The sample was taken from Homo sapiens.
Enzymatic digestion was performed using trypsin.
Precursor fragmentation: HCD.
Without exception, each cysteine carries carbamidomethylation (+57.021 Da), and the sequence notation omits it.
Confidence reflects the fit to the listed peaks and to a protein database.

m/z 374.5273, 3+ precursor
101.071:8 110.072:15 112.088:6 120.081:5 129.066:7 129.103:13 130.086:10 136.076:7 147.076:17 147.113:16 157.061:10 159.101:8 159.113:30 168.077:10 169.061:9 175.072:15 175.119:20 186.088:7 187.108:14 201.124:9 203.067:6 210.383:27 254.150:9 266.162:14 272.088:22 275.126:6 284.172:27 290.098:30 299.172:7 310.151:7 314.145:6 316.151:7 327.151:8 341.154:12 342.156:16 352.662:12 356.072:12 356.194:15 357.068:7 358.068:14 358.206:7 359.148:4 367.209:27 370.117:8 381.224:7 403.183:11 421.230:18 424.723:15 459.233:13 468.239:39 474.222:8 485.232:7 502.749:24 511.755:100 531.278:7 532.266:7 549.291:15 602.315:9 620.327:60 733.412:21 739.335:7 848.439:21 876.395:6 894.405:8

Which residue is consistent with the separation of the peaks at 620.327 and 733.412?
Here the gap is 113.085, a match for leucine or isoleucine (L/I) with its residue mass of 113.084.

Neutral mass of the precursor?
M = (m/z − 1.00728) × 3 = 1120.560 Da.

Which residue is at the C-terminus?
K (lysine).

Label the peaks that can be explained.
511.755 y9++ | 620.327 y5 | 468.239 y8++ | 159.113 a2 | 290.098 SSD internal | 284.172 y2 | 367.209 y6++ | 502.749 y9-H2O++ | 272.088 SSD-H2O internal | 733.412 y6 | 848.439 y7 | 421.230 y3 | 147.076 SS-CO internal | 147.113 y1 | 110.072 imm(H) | 424.723 y7++ | 175.072 SS internal | 549.291 y4 | 266.162 y2-H2O | 187.108 b2 | 459.233 y8-H2O++ | 129.103 y1-H2O | 403.183 QHH internal | 157.061 SS-H2O internal | 130.086 y1-NH3 | 474.222 AQHH internal | 101.071 imm(Q) | 532.266 y4-NH3 | 316.151 SDL internal | 531.278 y4-H2O | 275.126 HH internal | 203.067 SD internal

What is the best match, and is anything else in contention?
{"VSSDLAQHHK": "99%"}

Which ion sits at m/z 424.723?
You are looking at y7++ at m/z 424.723, which corresponds to the last 7 residues (DLAQHHK), charge 2+.